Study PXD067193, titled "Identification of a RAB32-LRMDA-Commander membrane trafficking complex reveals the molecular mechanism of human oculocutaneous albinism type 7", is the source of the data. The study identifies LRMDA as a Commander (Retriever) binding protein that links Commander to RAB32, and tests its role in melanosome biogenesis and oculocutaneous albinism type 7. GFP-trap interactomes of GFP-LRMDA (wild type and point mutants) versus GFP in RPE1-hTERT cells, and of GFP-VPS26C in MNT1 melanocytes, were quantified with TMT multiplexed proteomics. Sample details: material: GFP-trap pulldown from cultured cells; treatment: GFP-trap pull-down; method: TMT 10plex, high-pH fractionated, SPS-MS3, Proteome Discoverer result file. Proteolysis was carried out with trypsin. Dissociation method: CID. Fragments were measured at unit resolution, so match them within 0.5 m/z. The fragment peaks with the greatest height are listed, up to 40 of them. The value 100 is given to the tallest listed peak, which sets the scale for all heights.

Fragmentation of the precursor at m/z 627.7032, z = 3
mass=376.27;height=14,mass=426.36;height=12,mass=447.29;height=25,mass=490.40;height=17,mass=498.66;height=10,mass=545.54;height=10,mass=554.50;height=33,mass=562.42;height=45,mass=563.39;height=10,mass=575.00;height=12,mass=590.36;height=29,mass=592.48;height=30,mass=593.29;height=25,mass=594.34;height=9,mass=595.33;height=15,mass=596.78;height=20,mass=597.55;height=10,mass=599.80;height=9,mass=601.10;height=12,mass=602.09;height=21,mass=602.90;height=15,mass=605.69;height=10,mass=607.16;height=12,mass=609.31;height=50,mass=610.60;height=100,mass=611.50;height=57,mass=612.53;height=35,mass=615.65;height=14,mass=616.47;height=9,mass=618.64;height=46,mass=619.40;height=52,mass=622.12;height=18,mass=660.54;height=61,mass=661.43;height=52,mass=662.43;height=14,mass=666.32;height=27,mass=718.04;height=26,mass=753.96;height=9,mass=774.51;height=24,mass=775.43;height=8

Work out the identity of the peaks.
376.27 y1, 447.29 y2, 562.42 y3, 661.43 y4, 774.51 y5, 426.36 b5^2+, 490.40 b6^2+, 554.50 b7^2+, 660.54 b9^2+, 718.04 b10^2+, 563.39 y3 13C, 662.43 y4 13C, 775.43 y5 13C

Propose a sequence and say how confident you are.
HK[+229.1629]DLQQQLVDAK[+229.1629], almost certain, 99%

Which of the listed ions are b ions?
b5, b6, b7, b9 and b10.

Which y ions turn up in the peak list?
y1, y2, y3, y4 and y5.

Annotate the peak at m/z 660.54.
m/z 660.54 represents b9^2+, namely the first 9 residues (HKDLQQQLV), charge 2+.

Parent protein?
Alpha-taxilin (TXLNA, P40222), residues 329 to 340.